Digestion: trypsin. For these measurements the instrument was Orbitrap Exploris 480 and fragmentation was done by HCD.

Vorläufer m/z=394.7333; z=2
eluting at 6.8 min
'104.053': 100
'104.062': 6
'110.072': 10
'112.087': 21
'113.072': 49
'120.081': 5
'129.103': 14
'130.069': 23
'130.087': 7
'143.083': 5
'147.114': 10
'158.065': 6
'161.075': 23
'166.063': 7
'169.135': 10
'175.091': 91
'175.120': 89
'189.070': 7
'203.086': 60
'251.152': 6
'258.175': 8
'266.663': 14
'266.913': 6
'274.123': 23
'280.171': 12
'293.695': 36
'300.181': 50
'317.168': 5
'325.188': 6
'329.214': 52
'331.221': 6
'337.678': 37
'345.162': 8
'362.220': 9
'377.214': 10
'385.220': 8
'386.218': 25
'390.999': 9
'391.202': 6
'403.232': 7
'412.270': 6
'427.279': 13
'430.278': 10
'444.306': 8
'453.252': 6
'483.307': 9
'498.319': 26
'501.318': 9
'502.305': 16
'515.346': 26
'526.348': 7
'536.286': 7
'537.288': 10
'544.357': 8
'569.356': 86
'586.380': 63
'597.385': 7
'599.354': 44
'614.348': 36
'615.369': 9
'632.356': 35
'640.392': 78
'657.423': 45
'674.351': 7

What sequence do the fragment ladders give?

The neutral mass calculated from the precursor m/z 394.7333 and charge 2+ is 787.452 Da.

y fragments, read from the C-terminus, starting with one water and one proton (19.018):
y1 175.120: +156.102 = R
y2 331.221: +156.101 = R
y3 444.306: +113.085 = L/I
y4 515.346: +71.040 = A
y5 586.380: +71.034 = A
y6 657.423: +71.043 = A
The last y ion falls 131.04 short of MH+, which corresponds to M

b ions, from the N-terminus, starting at a proton (1.007):
b2 203.086: +202.079 = tentatively A + M, or C + V, or D + S, or T + T, order unknown
b3 274.123: +71.037 = A
b4 345.162: +71.039 = A
b6 614.348: +269.186 = tentatively L/I + R, order unknown
From the last b ion up to MH+ less water: 156.10 = R

Answer: the peptide is MAAALRR, with calculated mass 787.449 Da. Note that the steps do not separate L from I.

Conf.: 99%
Matched peaks: 104.05 = M immonium, 112.09 = R-NH3 immonium, 143.08 = internal-AA, 175.09 = a2, 175.12 = y1, 203.09 = b2, 258.18 = y4^2+, 274.12 = b3, 293.70 = y5^2+, 317.17 = a4, 329.21 = y6^2+, 331.22 = y2, 345.16 = b4, 386.22 = precursor-NH3^2+, 412.27 = internal-AALR, 427.28 = y3-NH3, 444.31 = y3, 498.32 = y4-NH3, 515.35 = y4, 569.36 = y5-NH3, 586.38 = y5, 614.35 = b6, 640.39 = y6-NH3, 657.42 = y6